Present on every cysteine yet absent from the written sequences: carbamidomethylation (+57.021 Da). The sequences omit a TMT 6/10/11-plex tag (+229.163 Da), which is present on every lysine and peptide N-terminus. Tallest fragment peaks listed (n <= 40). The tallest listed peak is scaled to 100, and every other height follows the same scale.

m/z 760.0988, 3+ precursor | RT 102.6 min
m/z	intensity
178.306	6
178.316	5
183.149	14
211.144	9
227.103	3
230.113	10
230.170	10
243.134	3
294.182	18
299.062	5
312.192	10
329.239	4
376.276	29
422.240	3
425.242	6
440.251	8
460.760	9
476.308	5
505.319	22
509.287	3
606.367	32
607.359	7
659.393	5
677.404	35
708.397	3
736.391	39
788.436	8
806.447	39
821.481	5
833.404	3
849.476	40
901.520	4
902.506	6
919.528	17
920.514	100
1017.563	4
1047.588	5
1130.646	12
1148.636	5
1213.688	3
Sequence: VFMEIAPITQLEATEK (99%)
Modified residues: only the fixed ones | Elemental formula: C98[13C]8H174N20[15N]2O30S | Theoretical neutral mass: 2277.2696 Da | Precursor mass error: +2.2 ppm | Bonds covered: 14 of 15 | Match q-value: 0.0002 | Order not shown by the fragments: M3-E4
Annotation: 920.514: b6, 849.476: b5, 736.391: b4, 806.447: y5, 677.404: y4, 606.367: y3, 376.276: y1, 505.319: y2, 294.182: int(PIT-H2O), 919.528: y6, 183.149: int(PI-CO), 1130.646: b8, 230.170: intact tag, 312.192: int(PIT), 230.113: int(TQ), 211.144: int(PI), 440.251: int(PITQ), 788.436: y5-H2O, 902.506: b6-H2O, 1148.636: y8, 659.393: y4-H2O, 1047.588: y7, 821.481: a5, 476.308: b2, 329.239: b1, 1017.563: b7, 901.520: y6-H2O, 1213.688: b9-H2O, 708.397: a4, 243.134: int(EI)

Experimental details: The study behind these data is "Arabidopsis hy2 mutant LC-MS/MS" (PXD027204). The material is from Arabidopsis thaliana. Sample details: strain: Col-4; material: seedlings; genotype: wild type; medium: half-strength Murashige and Skoog, 1% sucrose, agar; fraction: 5. Proteolysis was carried out with trypsin. Note that the data were acquired on Orbitrap Fusion Lumos with HCD fragmentation.